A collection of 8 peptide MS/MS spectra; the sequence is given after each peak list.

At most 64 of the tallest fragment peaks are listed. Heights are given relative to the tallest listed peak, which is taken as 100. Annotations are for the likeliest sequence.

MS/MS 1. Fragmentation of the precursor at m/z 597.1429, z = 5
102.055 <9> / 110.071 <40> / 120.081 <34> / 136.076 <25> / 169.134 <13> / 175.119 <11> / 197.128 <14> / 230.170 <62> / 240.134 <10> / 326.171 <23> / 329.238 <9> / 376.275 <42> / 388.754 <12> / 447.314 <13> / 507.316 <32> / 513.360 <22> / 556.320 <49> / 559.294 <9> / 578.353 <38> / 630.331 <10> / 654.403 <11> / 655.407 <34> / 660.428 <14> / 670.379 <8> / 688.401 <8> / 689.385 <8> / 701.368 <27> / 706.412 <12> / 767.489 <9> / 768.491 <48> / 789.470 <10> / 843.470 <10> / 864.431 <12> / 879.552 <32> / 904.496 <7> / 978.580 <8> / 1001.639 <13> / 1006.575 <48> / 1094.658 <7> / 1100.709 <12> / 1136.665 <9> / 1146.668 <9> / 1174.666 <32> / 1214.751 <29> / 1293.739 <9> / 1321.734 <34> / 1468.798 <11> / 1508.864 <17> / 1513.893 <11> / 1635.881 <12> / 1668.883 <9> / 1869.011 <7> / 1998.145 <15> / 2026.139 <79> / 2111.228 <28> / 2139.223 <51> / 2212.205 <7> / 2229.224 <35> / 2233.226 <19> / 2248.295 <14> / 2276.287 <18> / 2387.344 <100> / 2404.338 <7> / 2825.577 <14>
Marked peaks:
y1 +K[TMT6plex] 376.275
y2 +M 507.316
y3 +A 578.353
y4 +Q 706.412
y5 +H 843.470
y9 1513.893
b5 1006.575
b7 +PA 1174.666
b8 +F 1321.734
b9 +F 1468.798
b11 +AE 1668.883
b12 +K[TMT6plex] 2026.139
b13 +L 2139.223
b14 +H 2276.287
b15 +Q 2404.338
y4-H2O 688.401
y4-NH3 689.385
a5 978.580
a7 1146.668
a8 1293.739
a12 1998.145
a13 2111.228
a14 2248.295
E immonium 102.055
H immonium 110.071
F immonium 120.081
tag ion 230.170
Assignment: [TMT6plex]-C[Carbamidomethyl]ATSK[TMT6plex]PAFFAEK[TMT6plex]LHQAMK[TMT6plex]
Probability correct: 99%
Modified residues: a TMT 6/10/11-plex tag on the N-terminus, carbamidomethylation on C1, a TMT 6/10/11-plex tag on K5, a TMT 6/10/11-plex tag on K12 and a TMT 6/10/11-plex tag on K18
Observed mass: 2980.678 Da

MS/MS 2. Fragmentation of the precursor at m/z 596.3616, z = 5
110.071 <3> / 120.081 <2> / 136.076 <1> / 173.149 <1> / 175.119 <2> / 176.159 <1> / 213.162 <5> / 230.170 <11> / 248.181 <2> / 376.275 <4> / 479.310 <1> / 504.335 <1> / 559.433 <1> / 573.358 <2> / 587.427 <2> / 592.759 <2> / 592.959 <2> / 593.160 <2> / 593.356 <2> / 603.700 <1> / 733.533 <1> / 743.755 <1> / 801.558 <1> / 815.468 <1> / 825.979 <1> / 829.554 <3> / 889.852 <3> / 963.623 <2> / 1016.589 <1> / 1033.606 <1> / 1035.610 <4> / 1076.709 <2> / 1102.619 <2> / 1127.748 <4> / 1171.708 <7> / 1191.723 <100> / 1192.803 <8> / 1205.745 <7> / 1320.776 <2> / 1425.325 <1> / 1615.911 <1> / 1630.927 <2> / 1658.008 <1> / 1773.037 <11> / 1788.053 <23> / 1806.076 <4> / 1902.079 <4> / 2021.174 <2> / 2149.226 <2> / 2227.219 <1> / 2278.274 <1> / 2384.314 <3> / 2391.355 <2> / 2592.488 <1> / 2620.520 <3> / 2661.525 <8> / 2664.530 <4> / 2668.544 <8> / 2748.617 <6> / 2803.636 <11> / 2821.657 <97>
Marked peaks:
y1 +K[TMT6plex] 376.275
y2 +K[TMT6plex] 733.533
y4 +TE 963.623
y5 +I 1076.709
y6 +E 1205.745
y7 +D 1320.776
y11 2021.174
y12 +Q 2149.226
y13 +E 2278.274
y14 +I 2391.355
b1 +[TMT6plex]-K[TMT6plex] 587.427
b3 +IE 829.554
b4++ +Q 479.310
b6 +VD 1171.708
b8 +K[TMT6plex]E 1658.008
b9 +D 1773.037
b10 +E 1902.079
a1 559.433
a3 801.558
precursor-H2O^5 592.759
precursor-NH3^5 592.959
tag ion 230.170
precursor-NH3^5 M+1 593.160
precursor-NH3^5 M+2 593.356
Assignment: [TMT6plex]-K[TMT6plex]IEQVDK[TMT6plex]EDEITEK[TMT6plex]K[TMT6plex]
Probability correct: 99%
Modified residues: a TMT 6/10/11-plex tag on the N-terminus, a TMT 6/10/11-plex tag on K1, a TMT 6/10/11-plex tag on K7, a TMT 6/10/11-plex tag on K14 and a TMT 6/10/11-plex tag on K15
Observed mass: 2976.772 Da

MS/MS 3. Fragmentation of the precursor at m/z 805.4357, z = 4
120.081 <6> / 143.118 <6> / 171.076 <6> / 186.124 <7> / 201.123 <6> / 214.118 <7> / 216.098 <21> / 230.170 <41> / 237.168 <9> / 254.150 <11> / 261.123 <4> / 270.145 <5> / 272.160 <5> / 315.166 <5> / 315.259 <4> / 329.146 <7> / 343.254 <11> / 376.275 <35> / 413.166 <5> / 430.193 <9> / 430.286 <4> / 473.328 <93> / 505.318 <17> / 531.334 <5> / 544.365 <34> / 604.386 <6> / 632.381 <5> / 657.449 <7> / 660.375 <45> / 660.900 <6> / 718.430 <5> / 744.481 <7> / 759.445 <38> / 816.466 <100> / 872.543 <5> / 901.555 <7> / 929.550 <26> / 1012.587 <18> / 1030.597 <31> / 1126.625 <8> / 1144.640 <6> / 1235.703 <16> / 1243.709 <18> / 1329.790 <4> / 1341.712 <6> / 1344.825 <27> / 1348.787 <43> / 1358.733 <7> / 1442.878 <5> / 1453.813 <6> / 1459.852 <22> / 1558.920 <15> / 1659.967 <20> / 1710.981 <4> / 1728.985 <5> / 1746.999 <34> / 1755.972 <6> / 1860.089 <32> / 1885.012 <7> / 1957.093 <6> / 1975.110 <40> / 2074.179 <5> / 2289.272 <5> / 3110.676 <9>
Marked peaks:
y1 +K[TMT6plex] 376.275
y2 +E 505.318
y3 +V 604.386
y4 +N 718.430
b7 1235.703
b8 +I 1348.787
b11 +PYF 1755.972
b12 +E 1885.012
F immonium 120.081
tag ion 230.170
Assignment: [TMT6plex]-ELADK[TMT6plex]YGIPYFETSAATGQNVEK[TMT6plex]
Probability correct: 90%
Modified residues: a TMT 6/10/11-plex tag on the N-terminus, a TMT 6/10/11-plex tag on K5 and a TMT 6/10/11-plex tag on K23
Observed mass: 3217.714 Da

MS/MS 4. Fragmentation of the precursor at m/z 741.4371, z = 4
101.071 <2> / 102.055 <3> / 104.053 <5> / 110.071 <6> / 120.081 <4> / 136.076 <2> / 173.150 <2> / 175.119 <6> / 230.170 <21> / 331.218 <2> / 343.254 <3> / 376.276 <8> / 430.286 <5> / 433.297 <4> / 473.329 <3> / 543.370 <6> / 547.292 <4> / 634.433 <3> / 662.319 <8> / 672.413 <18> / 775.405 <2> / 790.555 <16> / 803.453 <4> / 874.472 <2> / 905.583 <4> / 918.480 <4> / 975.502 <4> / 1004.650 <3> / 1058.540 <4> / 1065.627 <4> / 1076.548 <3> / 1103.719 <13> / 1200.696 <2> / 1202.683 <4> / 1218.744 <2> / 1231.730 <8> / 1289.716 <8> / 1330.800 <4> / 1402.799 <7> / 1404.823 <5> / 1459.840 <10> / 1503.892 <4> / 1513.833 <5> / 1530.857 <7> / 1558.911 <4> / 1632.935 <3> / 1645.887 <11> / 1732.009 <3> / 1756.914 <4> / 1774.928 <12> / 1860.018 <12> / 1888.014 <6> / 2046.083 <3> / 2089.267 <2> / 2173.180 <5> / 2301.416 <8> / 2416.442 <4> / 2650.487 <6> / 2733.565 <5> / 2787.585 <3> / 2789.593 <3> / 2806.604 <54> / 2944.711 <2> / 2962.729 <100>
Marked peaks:
y1 +K[TMT6plex] 376.276
y2 +G 433.297
y3 +K[TMT6plex] 790.555
y4 +D 905.583
y5 +V 1004.650
y6 +V 1103.719
y7 +D 1218.744
y8 +W 1404.823
y9 +V 1503.892
y10 +E 1632.935
y11 +V 1732.009
y12 +K[TMT6plex] 2089.267
y14 +IV 2301.416
y15 +D 2416.442
b1 +[TMT6plex]-T 331.218
b3 +TD 547.292
b4 +D 662.319
b5 +I 775.405
b6 +V 874.472
b7 +K[TMT6plex] 1231.730
b8 +V 1330.800
b9 +E 1459.840
b10 +V 1558.911
b12 +WD 1860.018
b15 +VVD 2173.180
precursor 2962.729
E immonium 102.055
tag ion 230.170
Assignment: [TMT6plex]-TTDDIVK[TMT6plex]VEVWDVVDK[TMT6plex]GK[TMT6plex]
Probability correct: 99%
Modified residues: a TMT 6/10/11-plex tag on the N-terminus, a TMT 6/10/11-plex tag on K7, a TMT 6/10/11-plex tag on K16 and a TMT 6/10/11-plex tag on K18
Observed mass: 2961.719 Da

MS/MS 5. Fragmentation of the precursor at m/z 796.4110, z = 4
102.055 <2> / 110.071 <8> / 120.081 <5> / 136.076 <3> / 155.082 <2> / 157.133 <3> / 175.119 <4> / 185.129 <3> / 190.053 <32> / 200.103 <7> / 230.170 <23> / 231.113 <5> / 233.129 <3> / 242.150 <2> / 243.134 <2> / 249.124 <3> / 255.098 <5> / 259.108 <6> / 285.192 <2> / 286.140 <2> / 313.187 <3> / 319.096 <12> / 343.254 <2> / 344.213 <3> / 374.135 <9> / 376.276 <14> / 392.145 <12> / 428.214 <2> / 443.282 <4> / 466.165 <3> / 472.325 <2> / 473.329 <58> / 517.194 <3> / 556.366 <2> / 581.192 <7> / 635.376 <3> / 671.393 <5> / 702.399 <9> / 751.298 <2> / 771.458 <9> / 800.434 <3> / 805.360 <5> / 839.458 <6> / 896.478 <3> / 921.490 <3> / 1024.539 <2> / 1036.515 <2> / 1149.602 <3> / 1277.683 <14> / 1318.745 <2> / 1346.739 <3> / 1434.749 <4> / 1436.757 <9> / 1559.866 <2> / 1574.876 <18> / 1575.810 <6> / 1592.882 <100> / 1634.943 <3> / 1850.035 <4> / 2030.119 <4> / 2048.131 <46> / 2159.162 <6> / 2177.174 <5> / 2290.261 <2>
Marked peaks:
y1 +K[TMT6plex] 376.276
y2 +P 473.329
y5 +GGD 702.399
y6 +H 839.458
y7 +G 896.478
y9 +GA 1024.539
y12 +PGV 1277.683
y13 +K[TMT6plex] 1634.943
y15 +SQ 1850.035
y17 +PT 2048.131
y18 +E 2177.174
y19 +L 2290.261
b1 +[Acetyl]-M[Oxidation] 190.053
b2 +E 319.096
b3 +F 466.165
b4 +D 581.192
b6 +LG 751.298
y17-H2O 2030.119
y18-H2O 2159.162
b2-CH4SO 255.098
b4-CH4SO 517.194
int. PG 155.082
int. AL-CO 157.133
int. AL 185.129
int. GAA 200.103
int. LGA 242.150
int. LE 243.134
int. DLG 286.140
int. LGAA 313.187
int. EFD-H2O 374.135
int. EFD 392.145
int. PTSQK[TMT6plex] 771.458
E immonium 102.055
H immonium 110.071
F immonium 120.081
tag ion 230.170
Assignment: [Acetyl]-M[Oxidation]EFDLGAALEPTSQK[TMT6plex]PGVGAGHGGDPK[TMT6plex]
Probability correct: 99%
Modified residues: acetylation on the N-terminus, oxidation on M1, a TMT 6/10/11-plex tag on K15 and a TMT 6/10/11-plex tag on K27
Observed mass: 3181.615 Da

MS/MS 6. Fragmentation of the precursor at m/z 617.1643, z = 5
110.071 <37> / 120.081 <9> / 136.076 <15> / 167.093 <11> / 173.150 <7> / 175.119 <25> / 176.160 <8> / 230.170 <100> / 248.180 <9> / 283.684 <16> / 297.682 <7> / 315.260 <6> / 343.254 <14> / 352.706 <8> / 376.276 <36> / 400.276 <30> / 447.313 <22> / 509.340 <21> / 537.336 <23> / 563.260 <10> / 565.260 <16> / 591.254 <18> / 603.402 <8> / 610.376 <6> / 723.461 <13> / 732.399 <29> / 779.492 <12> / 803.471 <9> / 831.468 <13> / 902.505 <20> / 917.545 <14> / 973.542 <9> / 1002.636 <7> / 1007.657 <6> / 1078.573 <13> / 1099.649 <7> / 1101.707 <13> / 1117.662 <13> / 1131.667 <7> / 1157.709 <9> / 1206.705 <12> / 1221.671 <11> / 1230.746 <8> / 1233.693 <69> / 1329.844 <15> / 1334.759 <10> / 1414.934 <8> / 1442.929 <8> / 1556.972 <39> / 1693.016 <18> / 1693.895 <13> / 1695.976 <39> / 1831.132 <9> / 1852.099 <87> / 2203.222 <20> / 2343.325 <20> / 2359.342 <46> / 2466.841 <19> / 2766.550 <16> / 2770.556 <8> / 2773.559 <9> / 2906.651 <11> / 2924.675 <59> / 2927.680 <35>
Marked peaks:
y1 +K[TMT6plex] 376.276
y2 +A 447.313
y3 +Y 610.376
y4 +L 723.461
b4 917.545
b6 +IS 1117.662
b7 +L 1230.746
b14 2359.342
b6-H2O 1099.649
Y immonium 136.076
tag ion 230.170
Assignment: [TMT6plex]-SK[TMT6plex]ENISLLEK[TMT6plex]EREDLYAK[TMT6plex]
Probability correct: 90%
Modified residues: a TMT 6/10/11-plex tag on the N-terminus, a TMT 6/10/11-plex tag on K2, a TMT 6/10/11-plex tag on K10 and a TMT 6/10/11-plex tag on K18
Observed mass: 3080.785 Da

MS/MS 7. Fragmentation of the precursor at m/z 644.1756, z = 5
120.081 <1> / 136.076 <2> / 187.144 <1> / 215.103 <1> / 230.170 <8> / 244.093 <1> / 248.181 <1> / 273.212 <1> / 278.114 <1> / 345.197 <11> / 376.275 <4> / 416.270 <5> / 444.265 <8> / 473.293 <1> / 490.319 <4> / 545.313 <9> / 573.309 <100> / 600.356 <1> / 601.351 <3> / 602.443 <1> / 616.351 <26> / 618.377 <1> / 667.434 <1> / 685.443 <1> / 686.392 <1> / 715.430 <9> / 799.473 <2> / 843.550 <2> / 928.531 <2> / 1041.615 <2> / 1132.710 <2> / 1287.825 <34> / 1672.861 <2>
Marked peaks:
y1 +K[TMT6plex] 376.275
y2 +N 490.319
y3 +Q 618.377
y4 +P 715.430
b2 +[Acetyl]-AT 215.103
b4 +LK[TMT6plex] 685.443
b6 +DQ 928.531
b7 +L 1041.615
y2-NH3 473.293
y3-NH3 601.351
b4-H2O 667.434
Y immonium 136.076
tag ion 230.170
Assignment: [Acetyl]-ATLK[TMT6plex]DQLIYNLLK[TMT6plex]EEQTPQNK[TMT6plex]
Probability correct: 90%
Modified residues: acetylation on the N-terminus, a TMT 6/10/11-plex tag on K4, a TMT 6/10/11-plex tag on K13 and a TMT 6/10/11-plex tag on K21
Observed mass: 3215.842 Da

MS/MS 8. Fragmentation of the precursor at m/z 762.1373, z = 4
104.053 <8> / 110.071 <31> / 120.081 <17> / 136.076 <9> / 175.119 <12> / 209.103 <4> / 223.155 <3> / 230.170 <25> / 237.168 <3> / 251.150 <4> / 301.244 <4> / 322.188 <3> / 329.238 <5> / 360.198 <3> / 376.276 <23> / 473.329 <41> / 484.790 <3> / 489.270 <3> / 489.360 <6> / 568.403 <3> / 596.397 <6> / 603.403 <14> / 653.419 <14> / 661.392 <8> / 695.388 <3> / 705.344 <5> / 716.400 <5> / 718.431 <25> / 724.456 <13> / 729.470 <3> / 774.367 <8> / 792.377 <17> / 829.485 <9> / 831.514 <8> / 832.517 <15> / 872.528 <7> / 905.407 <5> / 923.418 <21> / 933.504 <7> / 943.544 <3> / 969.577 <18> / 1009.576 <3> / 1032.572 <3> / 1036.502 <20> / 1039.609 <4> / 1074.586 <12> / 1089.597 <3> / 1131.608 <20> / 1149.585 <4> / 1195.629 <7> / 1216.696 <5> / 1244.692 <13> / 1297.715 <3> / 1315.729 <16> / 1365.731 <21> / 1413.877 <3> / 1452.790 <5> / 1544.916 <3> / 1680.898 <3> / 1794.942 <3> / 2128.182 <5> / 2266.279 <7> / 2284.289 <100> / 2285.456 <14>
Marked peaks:
y1 +K[TMT6plex] 376.276
y2 +P 473.329
y2++ 237.168
y4 +GM 661.392
y7 +GSQ 933.504
y8 +V 1032.572
b4 705.344
b5 +S 792.377
b6 +M 923.418
b7 +L 1036.502
b8 +I 1149.585
b5-H2O 774.367
b6-H2O 905.407
M immonium 104.053
Y immonium 136.076
tag ion 230.170
Assignment: [TMT6plex]-SQMESMLISGYALNC[Carbamidomethyl]VVGSQGMPK[TMT6plex]
Probability correct: 90%
Modified residues: a TMT 6/10/11-plex tag on the N-terminus, carbamidomethylation on C15 and a TMT 6/10/11-plex tag on K24
Observed mass: 3044.520 Da

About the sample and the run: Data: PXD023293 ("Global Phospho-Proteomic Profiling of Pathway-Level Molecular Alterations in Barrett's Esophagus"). Material from Homo sapiens was analysed. The peptides come from proteins digested with trypsin. Acquisition instrument: Q Exactive HF-X. Processing: isotope clusters collapsed and converted to charge 1; other peaks left as measured.